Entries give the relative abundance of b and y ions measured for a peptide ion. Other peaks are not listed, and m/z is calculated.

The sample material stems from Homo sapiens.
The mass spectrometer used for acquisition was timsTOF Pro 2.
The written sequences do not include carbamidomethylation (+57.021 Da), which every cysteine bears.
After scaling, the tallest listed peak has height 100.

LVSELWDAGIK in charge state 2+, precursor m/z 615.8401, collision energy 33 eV
Mz 300.192 Int 14 b3
Mz 317.218 Int 9 y3
Mz 388.255 Int 38 y4
Mz 429.234 Int 17 b4
Mz 503.282 Int 42 y5
Mz 542.318 Int 8 b5
Mz 689.362 Int 64 y6
Mz 728.398 Int 8 b6
Mz 802.446 Int 89 y7
Mz 843.425 Int 8 b7
Mz 914.462 Int 8 b8
Mz 931.488 Int 30 y8
Mz 971.483 Int 9 b9
Mz 1018.520 Int 100 y9
Mz 1117.589 Int 27 y10

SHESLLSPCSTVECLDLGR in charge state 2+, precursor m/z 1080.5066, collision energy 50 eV
Mz 345.224 Int 87 y3
Mz 354.141 Int 77 b3
Mz 441.173 Int 100 b4
Mz 460.251 Int 40 y4
Mz 554.257 Int 74 b5
Mz 667.341 Int 66 b6
Mz 733.366 Int 39 y6
Mz 754.373 Int 70 b7
Mz 862.409 Int 65 y7
Mz 961.477 Int 26 y8
Mz 1011.456 Int 23 b9
Mz 1406.640 Int 45 y12

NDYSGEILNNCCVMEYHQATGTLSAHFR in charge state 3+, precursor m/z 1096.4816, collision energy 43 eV
Mz 322.187 Int 59 y2
Mz 459.246 Int 48 y3
Mz 480.173 Int 46 b4
Mz 530.283 Int 59 y4
Mz 537.194 Int 56 b5
Mz 617.315 Int 47 y5
Mz 666.237 Int 100 b6
Mz 779.321 Int 6 b7
Mz 892.405 Int 57 b8
Mz 989.516 Int 46 y9
Mz 1006.448 Int 49 b9
Mz 1060.553 Int 38 y10
Mz 1141.499 Int 41 y19++
Mz 1188.612 Int 31 y11
Mz 1198.520 Int 64 y20++
Mz 1255.062 Int 61 y21++
Mz 1311.604 Int 53 y22++
Mz 1448.152 Int 40 y25++

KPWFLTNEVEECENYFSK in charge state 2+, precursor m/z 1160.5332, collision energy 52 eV
Mz 381.213 Int 100 y3
Mz 412.234 Int 60 b3
Mz 559.303 Int 51 b4
Mz 658.320 Int 46 y5
Mz 672.387 Int 7 b5
Mz 887.477 Int 43 b7
Mz 947.393 Int 59 y7
Mz 1076.435 Int 18 y8
Mz 1115.588 Int 45 b9